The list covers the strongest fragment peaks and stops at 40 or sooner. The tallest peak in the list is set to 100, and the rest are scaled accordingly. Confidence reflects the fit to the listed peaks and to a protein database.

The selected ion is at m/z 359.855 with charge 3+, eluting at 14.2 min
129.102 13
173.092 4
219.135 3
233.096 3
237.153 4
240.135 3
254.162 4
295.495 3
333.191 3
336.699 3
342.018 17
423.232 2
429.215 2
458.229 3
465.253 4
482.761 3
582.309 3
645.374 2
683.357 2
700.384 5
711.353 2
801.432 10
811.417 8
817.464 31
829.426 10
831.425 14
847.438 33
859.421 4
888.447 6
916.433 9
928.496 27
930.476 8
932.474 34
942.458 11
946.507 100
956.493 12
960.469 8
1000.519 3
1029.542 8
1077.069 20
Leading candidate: MESRRQATV
Match confidence: 0.95
Modified residues: none
Formula: C42H76N16O15S
Monoisotopic mass: 1076.5397 Da
Bond coverage: 4 of 8
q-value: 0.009
Explained peaks:
129.102 13 unassigned
173.092 4 int. AT
219.135 3 y2
233.096 3 a2
237.153 4 unassigned
240.135 3 unassigned
254.162 4 unassigned
295.495 3 unassigned
333.191 3 unassigned
336.699 3 unassigned
342.018 17 unassigned
423.232 2 unassigned
429.215 2 unassigned
458.229 3 unassigned
465.253 4 unassigned
482.761 3 unassigned
582.309 3 unassigned
645.374 2 unassigned
683.357 2 unassigned
700.384 5 unassigned
711.353 2 unassigned
801.432 10 unassigned
811.417 8 unassigned
817.464 31 y7
829.426 10 unassigned
831.425 14 a7
847.438 33 unassigned
859.421 4 b7
888.447 6 unassigned
916.433 9 unassigned
928.496 27 y8-H2O
930.476 8 unassigned
932.474 34 a8
942.458 11 b8-H2O
946.507 100 y8
956.493 12 unassigned
960.469 8 b8
1000.519 3 unassigned
1029.542 8 unassigned
1077.069 20 unassigned

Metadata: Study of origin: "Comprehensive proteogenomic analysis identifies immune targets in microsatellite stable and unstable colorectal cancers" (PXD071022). Organism: Homo sapiens. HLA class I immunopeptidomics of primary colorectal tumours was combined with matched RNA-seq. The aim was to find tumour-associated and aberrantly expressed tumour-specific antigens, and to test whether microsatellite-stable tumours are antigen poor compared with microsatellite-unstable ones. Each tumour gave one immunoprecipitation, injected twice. Conditions of this sample: material: primary tumor tissue (large intestine); clinical group: mucinous adenocarcinoma; extract: HLA class I peptides (W6/32 immunoprecipitation). Measurement was carried out with no protease digestion. MS used: Orbitrap Ascend.